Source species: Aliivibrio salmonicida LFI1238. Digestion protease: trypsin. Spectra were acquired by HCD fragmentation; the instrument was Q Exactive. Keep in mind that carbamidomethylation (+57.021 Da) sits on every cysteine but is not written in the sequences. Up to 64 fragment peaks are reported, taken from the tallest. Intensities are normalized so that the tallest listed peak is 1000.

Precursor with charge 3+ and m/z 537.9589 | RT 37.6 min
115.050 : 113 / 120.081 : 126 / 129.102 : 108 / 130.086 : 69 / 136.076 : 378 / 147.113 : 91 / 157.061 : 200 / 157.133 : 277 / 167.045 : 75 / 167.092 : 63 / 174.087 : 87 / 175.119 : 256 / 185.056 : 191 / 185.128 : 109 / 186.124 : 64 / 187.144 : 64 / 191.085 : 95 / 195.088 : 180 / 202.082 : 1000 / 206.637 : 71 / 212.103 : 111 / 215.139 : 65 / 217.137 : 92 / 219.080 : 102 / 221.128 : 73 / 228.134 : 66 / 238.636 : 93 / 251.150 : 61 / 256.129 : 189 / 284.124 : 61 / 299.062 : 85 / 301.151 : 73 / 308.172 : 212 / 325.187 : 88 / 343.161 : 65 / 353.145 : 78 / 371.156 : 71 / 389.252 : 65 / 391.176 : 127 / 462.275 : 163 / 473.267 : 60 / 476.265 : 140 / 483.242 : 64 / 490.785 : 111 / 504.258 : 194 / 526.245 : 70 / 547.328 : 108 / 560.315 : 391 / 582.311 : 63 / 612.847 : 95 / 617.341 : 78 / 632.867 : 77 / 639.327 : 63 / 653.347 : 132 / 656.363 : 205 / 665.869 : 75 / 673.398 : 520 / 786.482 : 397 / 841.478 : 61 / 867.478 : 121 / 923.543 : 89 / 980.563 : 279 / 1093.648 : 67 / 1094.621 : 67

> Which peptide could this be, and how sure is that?
SNVSMLGHLLGNTIR (99%)

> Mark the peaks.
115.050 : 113 [?] / 120.081 : 126 [?] / 129.102 : 108 [?] / 130.086 : 69 [?] / 136.076 : 378 [?] / 147.113 : 91 [?] / 157.061 : 200 [?] / 157.133 : 277 [?] / 167.045 : 75 [?] / 167.092 : 63 [int(GH-CO)] / 174.087 : 87 [a2] / 175.119 : 256 [y1] / 185.056 : 191 [b2-NH3] / 185.128 : 109 [?] / 186.124 : 64 [y3-H2O++] / 187.144 : 64 [int(TI-CO)] / 191.085 : 95 [int(SM-CO)] / 195.088 : 180 [int(GH)] / 202.082 : 1000 [b2] / 206.637 : 71 [?] / 212.103 : 111 [?] / 215.139 : 65 [int(TI)] / 217.137 : 92 [?] / 219.080 : 102 [int(SM)] / 221.128 : 73 [?] / 228.134 : 66 [?] / 238.636 : 93 [?] / 251.150 : 61 [int(HL)] / 256.129 : 189 [?] / 284.124 : 61 [b3-NH3] / 299.062 : 85 [?] / 301.151 : 73 [b3] / 308.172 : 212 [int(LGH)] / 325.187 : 88 [?] / 343.161 : 65 [?] / 353.145 : 78 [?] / 371.156 : 71 [b4-NH3] / 389.252 : 65 [y3] / 391.176 : 127 [?] / 462.275 : 163 [y8++] / 473.267 : 60 [?] / 476.265 : 140 [?] / 483.242 : 64 [?] / 490.785 : 111 [y9++] / 504.258 : 194 [?] / 526.245 : 70 [?] / 547.328 : 108 [y10++] / 560.315 : 391 [y5] / 582.311 : 63 [?] / 612.847 : 95 [y11++] / 617.341 : 78 [?] / 632.867 : 77 [?] / 639.327 : 63 [?] / 653.347 : 132 [?] / 656.363 : 205 [y12++] / 665.869 : 75 [?] / 673.398 : 520 [y6] / 786.482 : 397 [y7] / 841.478 : 61 [?] / 867.478 : 121 [?] / 923.543 : 89 [y8] / 980.563 : 279 [y9] / 1093.648 : 67 [y10] / 1094.621 : 67 [?]

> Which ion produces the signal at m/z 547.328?
The ion observed at m/z 547.328 is y10++. It represents the last 10 residues (LGHLLGNTIR), charge 2+.

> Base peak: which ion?
m/z 202.082 represents b2, namely the first 2 residues (SN), charge 1+.

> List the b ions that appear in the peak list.
b2 and b3.